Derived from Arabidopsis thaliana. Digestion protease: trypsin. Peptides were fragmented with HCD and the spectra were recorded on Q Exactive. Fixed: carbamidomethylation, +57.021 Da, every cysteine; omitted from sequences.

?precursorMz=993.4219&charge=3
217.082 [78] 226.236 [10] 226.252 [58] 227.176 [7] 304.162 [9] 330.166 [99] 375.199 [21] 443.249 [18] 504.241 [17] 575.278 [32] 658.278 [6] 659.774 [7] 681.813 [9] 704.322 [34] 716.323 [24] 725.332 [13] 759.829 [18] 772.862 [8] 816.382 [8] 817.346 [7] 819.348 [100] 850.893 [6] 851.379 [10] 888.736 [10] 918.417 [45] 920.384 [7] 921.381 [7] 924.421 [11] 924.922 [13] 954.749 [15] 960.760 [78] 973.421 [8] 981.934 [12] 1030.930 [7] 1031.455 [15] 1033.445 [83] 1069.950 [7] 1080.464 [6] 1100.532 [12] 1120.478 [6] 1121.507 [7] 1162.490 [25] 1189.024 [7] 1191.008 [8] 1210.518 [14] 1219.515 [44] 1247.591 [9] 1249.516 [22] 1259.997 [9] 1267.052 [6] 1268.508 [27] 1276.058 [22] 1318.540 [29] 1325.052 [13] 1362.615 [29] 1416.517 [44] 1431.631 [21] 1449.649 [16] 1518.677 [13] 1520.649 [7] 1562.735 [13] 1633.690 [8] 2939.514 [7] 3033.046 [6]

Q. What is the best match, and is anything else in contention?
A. SEIIGNQDKDFDSIS[Phospho]SEDVDEAEAER, 90%; else SEIIGNQDKDFDSISS[Phospho]EDVDEAEAER, 5%

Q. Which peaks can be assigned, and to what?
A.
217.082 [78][b2+] 226.236 [10][none] 226.252 [58][none] 227.176 [7][int. II] 304.162 [9][y2+] 330.166 [99][b3+] 375.199 [21][y3+] 443.249 [18][b4+] 504.241 [17][y4+] 575.278 [32][y5+] 658.278 [6][none] 659.774 [7][y12-H3PO4++] 681.813 [9][b12++] 704.322 [34][y6+] 716.323 [24][b13-H2O++] 725.332 [13][b13++] 759.829 [18][y14-H3PO4++] 772.862 [8][b14-H2O++] 816.382 [8][b15-H3PO4++] 817.346 [7][y15-H3PO4++] 819.348 [100][y7+] 850.893 [6][none] 851.379 [10][none] 888.736 [10][none] 918.417 [45][y8+] 920.384 [7][none] 921.381 [7][none] 924.421 [11][b17-H3PO4++] 924.922 [13][b17-H3PO4++ iso1] 954.749 [15][none] 960.760 [78][parent-H3PO4+++] 973.421 [8][none] 981.934 [12][b18-H3PO4++] 1030.930 [7][b18++] 1031.455 [15][none] 1033.445 [83][y9+] 1069.950 [7][y19-H3PO4++] 1080.464 [6][b19++] 1100.532 [12][b10+] 1120.478 [6][none] 1121.507 [7][none] 1162.490 [25][y10+] 1189.024 [7][b22-H3PO4++] 1191.008 [8][y21-H3PO4++] 1210.518 [14][none] 1219.515 [44][y22-H3PO4++] 1247.591 [9][b11+] 1249.516 [22][y11+] 1259.997 [9][y22-NH3++] 1267.052 [6][none] 1268.508 [27][y22++] 1276.058 [22][y23-H3PO4++] 1318.540 [29][y12-H3PO4+] 1325.052 [13][y23++] 1362.615 [29][b12+] 1416.517 [44][y12+] 1431.631 [21][b13-H2O+] 1449.649 [16][b13+] 1518.677 [13][none] 1520.649 [7][none] 1562.735 [13][b14+] 1633.690 [8][y15-H3PO4+] 2939.514 [7][none] 3033.046 [6][none]

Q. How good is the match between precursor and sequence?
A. A theoretical m/z of 993.4189 puts the error at +3.0 ppm.

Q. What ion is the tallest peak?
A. That peak, m/z 819.348, is y7+: the last 7 residues (DEAEAER), charge 1+.

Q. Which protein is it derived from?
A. Plastid division protein PDV2 (PDV2, Q9XII1), residues 50 to 75 (other genes whose proteins hold it: 2).